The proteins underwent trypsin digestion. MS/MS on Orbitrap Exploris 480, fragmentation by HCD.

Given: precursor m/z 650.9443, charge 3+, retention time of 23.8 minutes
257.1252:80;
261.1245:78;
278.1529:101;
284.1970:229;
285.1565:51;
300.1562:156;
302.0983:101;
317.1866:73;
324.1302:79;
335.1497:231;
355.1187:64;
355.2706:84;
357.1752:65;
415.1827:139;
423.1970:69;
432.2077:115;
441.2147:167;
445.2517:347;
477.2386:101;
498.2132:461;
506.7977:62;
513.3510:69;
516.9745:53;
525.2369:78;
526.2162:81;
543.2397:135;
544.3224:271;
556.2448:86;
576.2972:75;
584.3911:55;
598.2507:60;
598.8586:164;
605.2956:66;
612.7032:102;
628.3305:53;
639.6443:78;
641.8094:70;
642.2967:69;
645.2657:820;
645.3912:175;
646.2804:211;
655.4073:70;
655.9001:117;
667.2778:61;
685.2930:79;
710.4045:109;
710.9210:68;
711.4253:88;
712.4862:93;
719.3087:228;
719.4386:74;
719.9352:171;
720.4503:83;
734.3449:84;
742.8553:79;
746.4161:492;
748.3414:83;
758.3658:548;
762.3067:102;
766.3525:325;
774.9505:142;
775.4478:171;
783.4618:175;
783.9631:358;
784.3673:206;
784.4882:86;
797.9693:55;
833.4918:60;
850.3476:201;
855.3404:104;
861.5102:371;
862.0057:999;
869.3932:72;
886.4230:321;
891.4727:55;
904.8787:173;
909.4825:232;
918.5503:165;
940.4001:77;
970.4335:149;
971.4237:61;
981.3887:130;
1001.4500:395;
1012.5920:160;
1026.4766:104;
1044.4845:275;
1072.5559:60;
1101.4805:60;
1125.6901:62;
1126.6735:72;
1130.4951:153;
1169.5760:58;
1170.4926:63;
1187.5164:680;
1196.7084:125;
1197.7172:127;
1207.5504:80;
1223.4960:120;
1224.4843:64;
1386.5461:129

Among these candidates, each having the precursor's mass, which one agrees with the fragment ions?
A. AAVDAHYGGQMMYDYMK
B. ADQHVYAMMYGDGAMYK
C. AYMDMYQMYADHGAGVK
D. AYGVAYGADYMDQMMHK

Answer: A
b and y ion matches: 15 for A, 2 for B, 1 for C and 1 for D.

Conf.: 99%
Peak labels: 261.12 is y2-NH3+; 278.15 is y2+; 357.18 is b4+; 441.21 is y3+; 556.24 is y4+; 645.27 is precursor-NH3+++; 719.31 is y5+; 762.31 is y12++; 850.35 is y6+; 855.34 is y14++; 904.88 is y15++; 940.40 is y16++; 970.43 is b10+; 981.39 is y7+; 1101.48 is b11+; 1223.50 is y10+; 1386.55 is y11+
Probable second peptide in the scan: IGEDQLFYC[Carbamidomethyl]R, 2+, precursor 650.80. Ions: 300.16 is b3+; 335.15 is y2+; 415.18 is b4+; 498.21 is y3+; 543.24 is b5+; 758.37 is y5+; 886.42 is y6+; 1001.45 is y7+; 1130.50 is y8+; 1187.52 is y9+